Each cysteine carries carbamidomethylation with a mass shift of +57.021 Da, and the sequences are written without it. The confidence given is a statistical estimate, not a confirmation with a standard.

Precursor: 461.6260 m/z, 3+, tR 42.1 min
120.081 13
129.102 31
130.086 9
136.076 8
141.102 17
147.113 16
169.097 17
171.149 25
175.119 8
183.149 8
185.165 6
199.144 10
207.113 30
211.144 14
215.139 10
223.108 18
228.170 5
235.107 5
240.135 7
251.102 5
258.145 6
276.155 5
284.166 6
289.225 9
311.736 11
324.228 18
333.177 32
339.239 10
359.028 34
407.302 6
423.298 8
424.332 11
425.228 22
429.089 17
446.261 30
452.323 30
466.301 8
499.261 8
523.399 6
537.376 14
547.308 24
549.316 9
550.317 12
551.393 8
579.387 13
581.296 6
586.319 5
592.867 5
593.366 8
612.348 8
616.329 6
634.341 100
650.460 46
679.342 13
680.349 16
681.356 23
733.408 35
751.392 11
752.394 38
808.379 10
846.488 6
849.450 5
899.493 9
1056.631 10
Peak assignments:
129.102 y1-H2O
130.086 y1-NH3
147.113 y1
171.149 a2
199.144 b2
258.145 y2-H2O
276.155 y2
324.228 int(PLL)
333.177 y3
339.239 int(KPL)
423.298 int(PLLV)
446.261 y4
452.323 int(KPLL)
537.376 b5
547.308 y5
592.867 y11++
593.366 y11++ M+1
616.329 y6-H2O
634.341 y6
650.460 b6
733.408 y7
846.488 y8
1056.631 y10
Candidates, best first:
  VVKPLLVSTLGEK, probability 0.99
Modifications: none
Chemical formula: C64H115N15O18
Theoretical neutral mass: 1381.8545 Da
Protein match: Methyl-CpG-binding protein 2 (MECP2, P51608)
Residues: 319-331
Taxon: Homo sapiens
Measured neutral mass: 1381.856 Da
Residues the ladder does not order: P4-L5

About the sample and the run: Organism of origin: Homo sapiens. Method used for fragmentation: HCD.